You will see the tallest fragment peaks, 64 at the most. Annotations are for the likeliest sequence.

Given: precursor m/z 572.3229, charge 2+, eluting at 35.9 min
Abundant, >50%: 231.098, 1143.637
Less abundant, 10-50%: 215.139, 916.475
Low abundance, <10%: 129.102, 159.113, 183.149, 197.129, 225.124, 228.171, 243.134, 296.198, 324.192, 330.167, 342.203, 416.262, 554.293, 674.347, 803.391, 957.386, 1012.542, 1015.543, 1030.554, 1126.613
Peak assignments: 228.171 -> b2, 416.262 -> y3, 674.347 -> y5, 803.391 -> y6, 916.475 -> y7, 1012.542 -> b8, 1015.543 -> y8, 1143.637 -> precursor
Potential peptides: {"KVIEEEQRL": "confident"}
Monoisotopic mass: 1142.6295 Da; Precursor mass error: +1.5 ppm; Backbone bonds with an ion: 6 of 8; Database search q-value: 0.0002; Protein: cGMP-inhibited 3',5'-cyclic phosphodiesterase 3A (PDE3A, Q14432); Location: 1088-1096; Species: Homo sapiens; Precursor neutral mass: 1142.631 Da

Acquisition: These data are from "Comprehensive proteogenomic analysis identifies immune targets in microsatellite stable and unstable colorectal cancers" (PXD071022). The sample material stems from Homo sapiens. Recorded for this sample: material: primary tumor tissue (colon); clinical group: gastrointestinal stromal tumor; extract: HLA class I peptides (W6/32 immunoprecipitation). Was there a digestion step? No, the peptides were measured without protease treatment. Spectra from Orbitrap Ascend.